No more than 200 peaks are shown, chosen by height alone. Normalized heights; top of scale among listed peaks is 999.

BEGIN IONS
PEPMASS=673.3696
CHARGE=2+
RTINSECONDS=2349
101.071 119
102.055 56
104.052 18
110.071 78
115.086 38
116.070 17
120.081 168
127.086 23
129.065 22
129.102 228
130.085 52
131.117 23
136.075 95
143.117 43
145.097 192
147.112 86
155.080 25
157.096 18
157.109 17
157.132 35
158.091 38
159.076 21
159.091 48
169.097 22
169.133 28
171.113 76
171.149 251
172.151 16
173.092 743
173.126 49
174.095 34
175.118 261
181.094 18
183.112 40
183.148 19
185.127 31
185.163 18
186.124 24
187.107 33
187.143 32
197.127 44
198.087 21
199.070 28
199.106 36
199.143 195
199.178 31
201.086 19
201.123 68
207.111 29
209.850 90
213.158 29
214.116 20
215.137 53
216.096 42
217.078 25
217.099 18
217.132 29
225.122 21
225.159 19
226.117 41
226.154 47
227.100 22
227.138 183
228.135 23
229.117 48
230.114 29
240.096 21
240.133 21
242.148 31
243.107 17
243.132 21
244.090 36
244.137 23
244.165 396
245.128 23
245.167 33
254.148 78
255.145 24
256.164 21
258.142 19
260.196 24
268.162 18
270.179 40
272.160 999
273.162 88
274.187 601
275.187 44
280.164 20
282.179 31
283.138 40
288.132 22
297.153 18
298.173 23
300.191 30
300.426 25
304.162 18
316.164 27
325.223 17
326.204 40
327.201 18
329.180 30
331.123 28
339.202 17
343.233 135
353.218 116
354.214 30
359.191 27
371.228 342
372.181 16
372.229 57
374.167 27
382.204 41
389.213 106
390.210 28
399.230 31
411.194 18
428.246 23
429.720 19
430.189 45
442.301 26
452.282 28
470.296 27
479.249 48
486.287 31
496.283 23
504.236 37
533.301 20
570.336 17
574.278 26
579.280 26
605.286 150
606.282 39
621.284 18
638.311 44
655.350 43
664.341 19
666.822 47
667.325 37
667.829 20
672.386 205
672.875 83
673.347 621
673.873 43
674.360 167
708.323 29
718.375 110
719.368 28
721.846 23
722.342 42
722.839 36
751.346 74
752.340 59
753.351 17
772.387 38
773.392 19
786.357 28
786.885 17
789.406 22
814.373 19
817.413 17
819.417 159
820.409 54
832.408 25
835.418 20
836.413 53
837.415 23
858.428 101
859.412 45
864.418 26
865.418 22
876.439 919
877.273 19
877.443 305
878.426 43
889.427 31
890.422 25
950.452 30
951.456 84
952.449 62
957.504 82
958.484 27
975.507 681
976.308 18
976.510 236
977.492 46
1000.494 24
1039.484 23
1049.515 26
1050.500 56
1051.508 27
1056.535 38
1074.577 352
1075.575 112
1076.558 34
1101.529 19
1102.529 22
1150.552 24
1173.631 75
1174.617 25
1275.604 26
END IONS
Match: no reliable match
Neutral mass: 1344.725 Da

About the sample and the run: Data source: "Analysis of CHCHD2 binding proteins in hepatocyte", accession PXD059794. Organism: Mus musculus. Conditions of this sample: material: primary hepatocytes; genotype: overexpression of human CHCHD2 (adenovirus); extract: co-immunoprecipitation eluate. Digest: trypsin. Instrument | Q Exactive HF.